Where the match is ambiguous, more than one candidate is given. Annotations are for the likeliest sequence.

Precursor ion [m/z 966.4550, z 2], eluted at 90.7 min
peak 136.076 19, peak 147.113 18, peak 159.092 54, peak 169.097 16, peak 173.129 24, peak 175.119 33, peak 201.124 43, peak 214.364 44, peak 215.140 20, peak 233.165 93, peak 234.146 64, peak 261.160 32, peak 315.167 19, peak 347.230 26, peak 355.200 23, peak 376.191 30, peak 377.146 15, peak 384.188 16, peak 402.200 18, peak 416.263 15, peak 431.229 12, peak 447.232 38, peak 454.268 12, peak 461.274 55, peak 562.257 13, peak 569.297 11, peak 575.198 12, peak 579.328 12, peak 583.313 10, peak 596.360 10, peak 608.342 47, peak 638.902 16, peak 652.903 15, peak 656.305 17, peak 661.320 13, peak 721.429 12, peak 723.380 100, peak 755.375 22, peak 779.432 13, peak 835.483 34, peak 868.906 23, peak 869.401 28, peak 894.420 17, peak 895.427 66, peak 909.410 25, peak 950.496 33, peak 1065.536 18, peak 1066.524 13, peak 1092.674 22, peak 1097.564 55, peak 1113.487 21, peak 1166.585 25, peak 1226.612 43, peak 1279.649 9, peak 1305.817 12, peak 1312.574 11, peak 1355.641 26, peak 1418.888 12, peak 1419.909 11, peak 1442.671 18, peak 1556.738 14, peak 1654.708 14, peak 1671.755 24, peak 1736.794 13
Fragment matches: 147.113 = y1 +K; 234.146 = y2 +S; 347.230 = y3 +I; 461.274 = y4 +N; 608.342 = y5 +F; 721.429 = y6 +L; 950.496 = y8 +DN; 1097.564 = y9 +F; 1226.612 = y10 +E; 1355.641 = y11 +E; 1556.738 = y13 +NS; 1671.755 = y14 +D; 261.160 = b2 +IF; 376.191 = b3 +D; 233.165 = a2; 315.167 = int. NIS; 377.146 = int. FDN
Possible identities:
#1 IFDNSEEFDNLFNISK (99%)
Mods: none
Elemental formula: C87H126N20O30
Calculated monoisotopic mass: 1930.8949 Da
Mass error: +0.3 ppm
Bond coverage: 12 of 15
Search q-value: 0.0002
Neutral mass: 1930.895 Da
Order not shown by the fragments: I1-F2, N4-S5, D9-N10

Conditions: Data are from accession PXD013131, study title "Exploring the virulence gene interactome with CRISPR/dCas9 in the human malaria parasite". The biological material was derived from Plasmodium falciparum 3D7. Formaldehyde cross-linked ring-stage parasites, nuclear chromatin sonicated, anti-HA immunoprecipitation of dCas9-3HA, on-bead trypsin/LysC digestion, C18 StageTip desalting; nanoLC-MS/MS data-dependent label-free on Q Exactive HF-X. Sample details: strain: 3D7. The peptides come from proteins digested with trypsin. Acquisition details: instrument Q Exactive HF-X, fragmentation HCD.